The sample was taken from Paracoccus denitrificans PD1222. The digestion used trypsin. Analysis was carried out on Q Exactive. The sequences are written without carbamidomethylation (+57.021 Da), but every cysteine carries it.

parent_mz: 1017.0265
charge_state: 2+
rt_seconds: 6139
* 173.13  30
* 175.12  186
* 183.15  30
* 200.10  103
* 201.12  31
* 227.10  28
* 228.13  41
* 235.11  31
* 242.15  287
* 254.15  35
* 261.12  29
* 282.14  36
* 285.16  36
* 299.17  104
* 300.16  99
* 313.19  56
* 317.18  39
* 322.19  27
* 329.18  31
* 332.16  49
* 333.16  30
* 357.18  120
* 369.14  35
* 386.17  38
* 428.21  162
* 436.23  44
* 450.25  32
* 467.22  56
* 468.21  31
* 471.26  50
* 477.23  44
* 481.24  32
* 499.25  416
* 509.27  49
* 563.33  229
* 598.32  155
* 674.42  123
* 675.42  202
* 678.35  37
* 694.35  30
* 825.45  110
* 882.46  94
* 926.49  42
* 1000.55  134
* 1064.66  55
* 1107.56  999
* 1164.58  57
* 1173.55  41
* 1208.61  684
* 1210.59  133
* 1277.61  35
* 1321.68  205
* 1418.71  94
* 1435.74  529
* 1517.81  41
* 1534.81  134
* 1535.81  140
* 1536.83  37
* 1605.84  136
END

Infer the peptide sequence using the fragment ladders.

At charge 2+, a precursor m/z of 1017.0265 gives a neutral mass of 2032.038 Da.

y series, read from the C-terminus, starting from water plus a proton (19.018):
y1 175.12: +156.10 = R
y2 322.19: +147.07 = F
y3 450.25: +128.06 = Q
y4 563.33: +113.08 = L/I
y5 678.35: +115.02 = D
y 882.46: +204.11 = unidentified residues
y 1107.56: +225.10 = maybe P + Q; order not shown
y 1321.68: +214.12 = maybe L/I + T; order not shown
y 1435.74: +114.06 = N
y 1534.81: +99.07 = V
y 1605.84: +71.03 = A
Mass difference, last y ion to MH+: 427.21 = unidentified residues

b ladder (N-terminus first), start = proton (1.007):
b 300.16: +299.15 = maybe L/I + W; order not shown
b 428.21: +128.05 = Q
b 499.25: +71.04 = A
b 598.32: +99.07 = V
b 825.45: +227.13 = maybe A + R, or L/I + N, or Q + V; order not shown
b 926.49: +101.04 = T
b 1208.61: +282.12 = unidentified residues

b 825.45 plus y 1321.68 differs from the neutral mass plus two protons by 113.08 = L/I
b 1208.61 plus y 882.46 differs from the neutral mass plus two protons by 57.02 = G
b 1208.61 plus y 678.35 differs from the neutral mass plus two protons by 147.09 = F

That gives <gap 299.15>QAVNLT<gap 225.10>GFDLQFR; these steps do not settle the rest. Mass does not tell L from I, so L stands for either.

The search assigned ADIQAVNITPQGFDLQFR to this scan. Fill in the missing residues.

- ADI: calculated 299.148, observed 299.15
- PQ: calculated 225.111, observed 225.10
Its calculated mass is 2032.038 Da, and the precursor gives 2032.038.

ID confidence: 99%
Ions assigned: 175.12 (y(1)+), 200.10 (int(QA)), 228.13 (int(NI)), 242.15 (int(IQ)), 282.14 (b(3)-H2O+), 285.16 (int(AVN)), 299.17 (int(QAV)), 300.16 (b(3)+), 313.19 (int(IQA)), 322.19 (y(2)+), 329.18 (int(NIT)), 333.16 (int(QGF)), 357.18 (int(DIQ)), 428.21 (b(4)+), 450.25 (y(3)+), 481.24 (b(5)-H2O+), 499.25 (b(5)+), 563.33 (y(4)+), 598.32 (b(6)+), 678.35 (y(5)+), 694.35 (b(7)-H2O+), 825.45 (b(8)+), 882.46 (y(7)+), 926.49 (b(9)+), 1107.56 (y(9)+), 1208.61 (b(12)+), 1321.68 (y(11)+), 1418.71 (y(12)-NH3+), 1435.74 (y(12)+), 1534.81 (y(13)+), 1535.81 (y(13)+ isotope), 1605.84 (y(14)+)